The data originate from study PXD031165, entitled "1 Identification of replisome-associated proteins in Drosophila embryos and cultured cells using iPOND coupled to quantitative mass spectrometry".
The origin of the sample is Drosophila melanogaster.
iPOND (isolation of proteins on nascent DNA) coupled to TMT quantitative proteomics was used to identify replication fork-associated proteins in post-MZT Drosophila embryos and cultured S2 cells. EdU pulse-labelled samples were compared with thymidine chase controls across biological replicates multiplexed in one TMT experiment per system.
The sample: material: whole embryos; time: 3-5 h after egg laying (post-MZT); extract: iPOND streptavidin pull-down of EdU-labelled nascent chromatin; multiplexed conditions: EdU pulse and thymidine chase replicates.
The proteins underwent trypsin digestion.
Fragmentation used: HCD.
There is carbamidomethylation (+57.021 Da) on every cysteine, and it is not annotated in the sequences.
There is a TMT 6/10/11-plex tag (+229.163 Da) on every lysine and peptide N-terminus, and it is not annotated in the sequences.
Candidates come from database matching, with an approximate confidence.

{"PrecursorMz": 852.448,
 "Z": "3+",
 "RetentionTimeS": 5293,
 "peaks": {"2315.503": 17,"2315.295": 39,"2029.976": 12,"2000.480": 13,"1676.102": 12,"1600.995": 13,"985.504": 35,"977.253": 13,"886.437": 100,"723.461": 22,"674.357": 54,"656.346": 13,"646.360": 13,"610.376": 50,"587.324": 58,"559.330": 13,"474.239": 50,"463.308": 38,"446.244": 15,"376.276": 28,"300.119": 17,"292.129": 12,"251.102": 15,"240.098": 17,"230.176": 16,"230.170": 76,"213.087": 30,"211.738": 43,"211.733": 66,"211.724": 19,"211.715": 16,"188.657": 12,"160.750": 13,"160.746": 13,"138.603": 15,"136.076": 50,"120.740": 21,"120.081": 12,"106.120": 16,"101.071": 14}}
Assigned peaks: 376.276 = y1 +K; 463.308 = y2 +S; 610.376 = y3 +F; 723.461 = y4 +I; 474.239 = b2 +DE; 587.324 = b3 +I; 674.357 = b4 +S; 886.437 = b6 +PD; 985.504 = b7 +V; 656.346 = b4-H2O; 446.244 = a2; 559.330 = a3; 646.360 = a4; 213.087 = PD internal; 292.129 = YQ internal; 300.119 = SPD internal; 101.071 = immonium Q; 120.081 = immonium F; 136.076 = immonium Y; 230.170 = cleaved tag
Candidate peptides: {"DEISPDVLEQADYQIFSK": 0.99}
PTMs: only the fixed ones; Molecular formula: C109[13C]8H181N23[15N]2O38; Calculated mass: 2554.3208 Da; Matched intensity: 64%; Bond coverage: 9 of 17; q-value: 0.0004; From protein: N-alpha-acetyltransferase 40 (Naa40, Q9VAI4); Protein positions: 181-198; Measured neutral mass: 2554.322 Da